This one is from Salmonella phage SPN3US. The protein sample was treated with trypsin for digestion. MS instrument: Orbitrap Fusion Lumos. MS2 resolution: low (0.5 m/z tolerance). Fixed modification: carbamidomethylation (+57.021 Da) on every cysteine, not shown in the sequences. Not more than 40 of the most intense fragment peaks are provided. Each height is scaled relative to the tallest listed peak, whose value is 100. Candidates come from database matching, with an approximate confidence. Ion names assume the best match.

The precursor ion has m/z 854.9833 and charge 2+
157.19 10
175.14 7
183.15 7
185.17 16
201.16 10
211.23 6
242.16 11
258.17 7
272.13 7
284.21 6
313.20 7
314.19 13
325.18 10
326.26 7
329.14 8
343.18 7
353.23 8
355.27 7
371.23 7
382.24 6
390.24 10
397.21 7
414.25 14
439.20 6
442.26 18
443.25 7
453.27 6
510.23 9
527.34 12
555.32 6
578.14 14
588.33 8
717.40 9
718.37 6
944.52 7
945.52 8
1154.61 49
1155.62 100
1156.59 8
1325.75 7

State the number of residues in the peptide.
16 residues long.

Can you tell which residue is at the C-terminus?
R, arginine.

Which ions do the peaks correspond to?
175.14 = y1 +R, 390.24 = y3 +SQ, 588.33 = y5 +VV, 717.40 = y6 +E, 944.52 = y8 +NL, 1154.61 = y10 +PL, 578.14 = y10(2+), 185.17 = b2 +LA, 314.19 = b3 +E, 442.26 = b5 +AG, 555.32 = b6 +L, 157.19 = a2, 414.25 = a5, 527.34 = a6, 443.25 = b5 13C

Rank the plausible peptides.
LAEAGLPLNLEVVSQR
Match confidence: 99%

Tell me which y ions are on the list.
y1, y3, y5, y6, y8 and y10.